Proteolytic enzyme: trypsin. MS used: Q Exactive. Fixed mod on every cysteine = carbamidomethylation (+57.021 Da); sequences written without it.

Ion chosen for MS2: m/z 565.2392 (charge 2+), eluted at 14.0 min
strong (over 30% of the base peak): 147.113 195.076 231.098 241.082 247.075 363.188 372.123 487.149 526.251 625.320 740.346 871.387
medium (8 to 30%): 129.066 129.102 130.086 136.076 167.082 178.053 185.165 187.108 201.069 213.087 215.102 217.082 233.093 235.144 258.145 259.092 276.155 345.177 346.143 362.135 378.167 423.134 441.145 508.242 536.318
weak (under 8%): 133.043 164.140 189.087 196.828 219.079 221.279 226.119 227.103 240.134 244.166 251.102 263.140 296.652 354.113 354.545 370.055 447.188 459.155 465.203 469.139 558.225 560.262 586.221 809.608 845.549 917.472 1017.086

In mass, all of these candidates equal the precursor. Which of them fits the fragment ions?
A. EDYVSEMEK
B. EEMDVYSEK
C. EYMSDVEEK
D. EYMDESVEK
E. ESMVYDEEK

EEMDVYSEK, option B.

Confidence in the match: high
Annotated peaks:
  147.113 y1
  276.155 y2
  363.188 y3
  526.251 y4
  625.320 y5
  740.346 y6
  871.387 y7
  259.092 b2
  129.102 y1-H2O
  130.086 y1-NH3
  258.145 y2-H2O
  345.177 y3-H2O
  508.242 y4-H2O
  241.082 b2-H2O
  372.123 b3-H2O
  487.149 b4-H2O
  586.221 b5-H2O
  231.098 a2
  362.135 a3
  187.108 internal DV-CO
  189.087 internal SE-CO
  215.102 internal DV
  217.082 internal SE
  219.079 internal MD-CO
  233.093 internal YS-H2O
  235.144 internal VY-CO
  247.075 internal MD
  251.102 internal YS
  263.140 internal VY
  346.143 internal MDV
  378.167 internal DVY
  136.076 Imm-Y